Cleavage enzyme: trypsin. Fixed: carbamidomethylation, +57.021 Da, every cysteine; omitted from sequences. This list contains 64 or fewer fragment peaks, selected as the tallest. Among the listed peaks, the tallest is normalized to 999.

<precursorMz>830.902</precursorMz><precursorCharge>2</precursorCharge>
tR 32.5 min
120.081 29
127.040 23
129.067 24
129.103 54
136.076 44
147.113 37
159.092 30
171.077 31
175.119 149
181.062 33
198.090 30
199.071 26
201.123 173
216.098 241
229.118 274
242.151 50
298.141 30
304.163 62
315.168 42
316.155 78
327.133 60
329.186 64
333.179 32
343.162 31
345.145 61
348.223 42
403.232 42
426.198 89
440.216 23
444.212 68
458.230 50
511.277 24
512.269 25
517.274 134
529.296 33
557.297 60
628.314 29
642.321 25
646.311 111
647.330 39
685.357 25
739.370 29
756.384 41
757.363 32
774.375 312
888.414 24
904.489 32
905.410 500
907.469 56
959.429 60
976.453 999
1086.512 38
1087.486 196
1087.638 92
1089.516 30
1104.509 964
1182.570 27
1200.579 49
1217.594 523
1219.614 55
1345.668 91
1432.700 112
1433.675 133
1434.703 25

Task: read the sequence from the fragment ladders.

Precursor (2+) at m/z 830.902: neutral mass 1659.789 Da.

y ions: C-terminus first, starting mass water plus a proton (19.018):
y1 175.119: +156.101 = R
y2 304.163: +129.044 = E
y3 403.232: +99.069 = V
y4 517.274: +114.042 = N
y5 646.311: +129.037 = E
y6 774.375: +128.064 = Q
y7 905.410: +131.035 = M
y8 976.453: +71.043 = A
y9 1104.509: +128.056 = Q
y10 1217.594: +113.085 = L/I
y11 1345.668: +128.074 = Q
y12 1432.700: +87.032 = S
The whole peptide (MH+) lies 228.10 above the last y ion, matching possibly D + L/I, or E + V, or M + P, or N + N

b series, N-terminal residue first, counted from a proton (1.007):
b2 229.118: +228.111 = possibly D + L/I, or E + V, or M + P
b3 316.155: +87.037 = S
b4 444.212: +128.057 = Q
b5 557.297: +113.085 = L/I
b6 685.357: +128.060 = Q
b7 756.384: +71.027 = A

Partial sequence: {228.111}SQLQAMQENVER. I and L are not distinguished.

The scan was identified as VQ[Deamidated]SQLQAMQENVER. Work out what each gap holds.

The gap of 228.111 is VQ[Deamidated], calculated 228.111.
The whole peptide comes to 1659.789 Da, against 1659.789 measured.

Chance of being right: 99%
Peak assignments: 976.453 -> y8, 1104.509 -> y9, 1217.594 -> y10, 905.410 -> y7, 774.375 -> y6, 229.118 -> b2, 216.098 -> internal-SQ, 1087.486 -> y9-NH3, 201.123 -> a2, 175.119 -> y1, 517.274 -> y4, 1432.700 -> y12, 646.311 -> y5, 1345.668 -> y11, 426.198 -> b4-H2O, 316.155 -> b3, 444.212 -> b4, 304.163 -> y2, 557.297 -> b5, 959.429 -> y8-NH3, 242.151 -> internal-QL, 1200.579 -> y10-NH3, 403.232 -> y3, 756.384 -> b7, 1086.512 -> y9-H2O, 529.296 -> a5, 343.162 -> internal-ENV, 198.090 -> internal-SQ-H2O, 298.141 -> b3-H2O, 628.314 -> y5-H2O, 739.370 -> b7-NH3, 685.357 -> b6